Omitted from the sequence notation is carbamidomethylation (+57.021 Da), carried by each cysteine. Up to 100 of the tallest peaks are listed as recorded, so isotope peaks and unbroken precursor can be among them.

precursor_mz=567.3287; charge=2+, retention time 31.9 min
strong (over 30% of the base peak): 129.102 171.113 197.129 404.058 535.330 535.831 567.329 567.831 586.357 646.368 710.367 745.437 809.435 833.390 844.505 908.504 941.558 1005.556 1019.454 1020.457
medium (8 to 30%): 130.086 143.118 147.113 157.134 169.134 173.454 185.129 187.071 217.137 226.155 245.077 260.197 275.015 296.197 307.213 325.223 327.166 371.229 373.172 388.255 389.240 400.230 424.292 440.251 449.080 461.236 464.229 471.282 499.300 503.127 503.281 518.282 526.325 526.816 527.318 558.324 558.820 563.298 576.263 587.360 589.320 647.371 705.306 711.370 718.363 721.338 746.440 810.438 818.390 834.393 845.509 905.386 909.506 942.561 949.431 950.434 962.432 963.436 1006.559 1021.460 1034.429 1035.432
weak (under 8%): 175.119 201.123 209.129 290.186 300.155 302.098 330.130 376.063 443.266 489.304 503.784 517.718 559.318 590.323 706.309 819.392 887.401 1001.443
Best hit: KPVVFVAAM(ox)R [99%]
Modified residues: oxidation on M9
Molecular formula: C52H88N14O12S
Mass error: +0.1 ppm
Matched intensity: 46%
Neutral mass: 1132.643 Da
Residues the ladder does not order: A7-M9
Fragment matches: p^2 at 567.33 | y9-64 at 941.56 | p-64^2 at 535.33 | y7 at 809.44 | y6 at 710.37 | y7-64 at 745.44 | y9 at 1005.56 | p^2 isotope at 567.83 | y6-64 at 646.37 | y8-64 at 844.51 | p-64^2 isotope at 535.83 | y8 at 908.50 | b3-18 at 307.21 | y9-64 isotope at 942.56 | b4 at 424.29 | p-18^2 at 558.32 | PVV internal at 296.20 | b3 at 325.22 | y5 at 563.30 | b2 at 226.16 | y9^2 at 503.28 | y9 isotope at 1006.56 | y7 isotope at 810.44 | y4 at 464.23 | y7-64 isotope at 746.44 | y6 isotope at 711.37 | y9-64^2 at 471.28 | y5-64 at 499.30 | y8 isotope at 909.51 | y8-64 isotope at 845.51 | y6-64 isotope at 647.37 | y4-64 at 400.23 | y1 at 175.12 | y9^2 isotope at 503.78 | PVVF internal at 443.27 | b2-17 at 209.13
Apparently also in the isolation window: ALMIEDGEQK, 2+, precursor 567.28. Ions: y1 at 147.11 | b2 at 185.13 | y4 at 461.24 | y5 at 576.26 | y6 at 705.31 | y7 at 818.39 | y8 at 949.43

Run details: Organisms in this study: Sulfurospirillum multivorans and Sulfurospirillum cavolei NBRC 109482. Sample conditions: material: cells; extract: crude extract, short SDS gel cleanup. Digestion was done with trypsin. For these measurements the instrument was Orbitrap Fusion and fragmentation was done by HCD.